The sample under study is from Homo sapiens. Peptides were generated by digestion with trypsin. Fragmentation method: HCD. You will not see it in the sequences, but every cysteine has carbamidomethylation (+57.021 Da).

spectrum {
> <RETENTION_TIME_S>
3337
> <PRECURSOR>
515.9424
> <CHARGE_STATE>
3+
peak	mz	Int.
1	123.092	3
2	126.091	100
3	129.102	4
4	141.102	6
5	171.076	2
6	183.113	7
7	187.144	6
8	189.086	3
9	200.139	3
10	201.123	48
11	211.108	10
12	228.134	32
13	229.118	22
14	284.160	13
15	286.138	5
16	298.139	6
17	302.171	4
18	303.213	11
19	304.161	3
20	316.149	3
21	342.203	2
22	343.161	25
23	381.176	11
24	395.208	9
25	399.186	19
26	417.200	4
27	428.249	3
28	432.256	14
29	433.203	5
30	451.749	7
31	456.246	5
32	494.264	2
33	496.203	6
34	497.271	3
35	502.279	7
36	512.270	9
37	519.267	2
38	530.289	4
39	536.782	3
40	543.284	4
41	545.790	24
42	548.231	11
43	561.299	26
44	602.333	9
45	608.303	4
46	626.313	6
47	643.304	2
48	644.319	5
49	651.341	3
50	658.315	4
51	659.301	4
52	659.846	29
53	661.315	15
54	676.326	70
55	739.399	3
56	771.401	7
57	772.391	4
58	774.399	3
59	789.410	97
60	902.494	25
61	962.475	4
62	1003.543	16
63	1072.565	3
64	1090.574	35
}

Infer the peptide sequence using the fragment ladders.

In neutral form, the 3+ precursor at m/z 515.9424 has a mass of 1544.805 Da.

The y series is read from the C-terminus and starts from water plus a proton (19.018):
y2 303.213: +284.195 = a gap that may be K + R (this step gives no order)
y3 432.256: +129.043 = E
y4 561.299: +129.043 = E
y5 676.326: +115.027 = D
y6 789.410: +113.084 = L/I
y7 902.494: +113.084 = L/I
y8 1003.543: +101.049 = T
y9 1090.574: +87.031 = S
What is left from the last y ion to MH+: 455.24 = an unread stretch

b series, reading in from the N-terminus, initial value a proton (1.007):
b2 228.134: +227.127 = a gap that may be A + R, or L/I + N, or Q + V (this step gives no order)
b3 343.161: +115.027 = D
b4 456.246: +113.085 = L/I
b6 644.319: +188.073 = a gap that may be G + M, or S + T (this step gives no order)

Partial sequence: {227.127}DLSTLLDEE{284.195}. Leu and Ile weigh the same, so both are written L.

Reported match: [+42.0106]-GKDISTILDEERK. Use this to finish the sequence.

227.127: [+42.0106]-GK, 227.127 by calculation
284.195: RK, 284.196 by calculation
Peptide mass: 1544.805 Da (calculated).

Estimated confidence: 0.99
Peak labels: {"303.213": "y2 +RK", "432.256": "y3 +E", "561.299": "y4 +E", "676.326": "y5 +D", "789.410": "y6 +L", "395.208": "y6(2+)", "902.494": "y7 +I", "451.749": "y7(2+)", "1003.543": "y8 +T", "502.279": "y8(2+)", "1090.574": "y9 +S", "545.790": "y9(2+)", "602.333": "y10(2+) +I", "659.846": "y11(2+) +D", "228.134": "b2 +[+42.0106]-GK", "343.161": "b3 +D", "456.246": "b4 +I", "644.319": "b6 +ST", "129.102": "y1-H2O", "543.284": "y4-H2O", "658.315": "y5-H2O", "659.301": "y5-NH3", "771.401": "y6-H2O", "772.391": "y6-NH3", "1072.565": "y9-H2O", "536.782": "y9-H2O(2+)", "211.108": "b2-NH3", "626.313": "b6-H2O", "739.399": "b7-H2O", "200.139": "a2", "428.249": "a4", "171.076": "internal ST-H2O", "183.113": "internal IS-H2O", "189.086": "internal ST", "201.123": "internal IS", "229.118": "internal DI", "284.160": "internal IST-H2O", "298.139": "internal DIS-H2O", "302.171": "internal IST", "316.149": "internal DIS", "342.203": "internal ILD", "417.200": "internal DIST"}